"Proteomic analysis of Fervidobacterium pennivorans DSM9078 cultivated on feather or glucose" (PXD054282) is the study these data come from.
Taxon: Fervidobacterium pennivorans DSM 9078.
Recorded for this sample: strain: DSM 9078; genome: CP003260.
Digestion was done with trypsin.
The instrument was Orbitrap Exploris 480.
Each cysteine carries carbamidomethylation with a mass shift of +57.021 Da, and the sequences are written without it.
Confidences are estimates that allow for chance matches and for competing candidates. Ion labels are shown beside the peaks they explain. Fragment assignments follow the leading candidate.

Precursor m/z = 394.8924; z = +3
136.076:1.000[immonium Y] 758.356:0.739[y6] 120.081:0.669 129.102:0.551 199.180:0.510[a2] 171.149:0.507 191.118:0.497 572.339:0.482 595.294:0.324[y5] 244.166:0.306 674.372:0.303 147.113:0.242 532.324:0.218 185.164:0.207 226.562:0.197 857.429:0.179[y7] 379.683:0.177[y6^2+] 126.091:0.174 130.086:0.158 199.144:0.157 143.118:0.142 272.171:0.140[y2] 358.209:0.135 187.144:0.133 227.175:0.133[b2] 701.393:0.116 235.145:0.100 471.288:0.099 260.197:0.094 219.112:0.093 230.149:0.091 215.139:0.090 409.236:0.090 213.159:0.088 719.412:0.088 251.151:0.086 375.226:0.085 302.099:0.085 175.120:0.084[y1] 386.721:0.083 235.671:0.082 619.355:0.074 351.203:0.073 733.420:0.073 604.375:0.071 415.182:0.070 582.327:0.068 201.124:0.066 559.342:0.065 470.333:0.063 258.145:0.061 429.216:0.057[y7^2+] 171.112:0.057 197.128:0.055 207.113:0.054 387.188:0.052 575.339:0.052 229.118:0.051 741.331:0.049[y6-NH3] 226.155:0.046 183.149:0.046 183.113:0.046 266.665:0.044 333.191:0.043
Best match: LIVVYGEHPR
Confidence in the match: confident, 99%
PTMs: none; Theoretical neutral mass: 1181.6557 Da; Error: -0.3 ppm; Backbone bonds with an ion: 6 of 9; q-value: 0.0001; Neutral mass: 1181.655 Da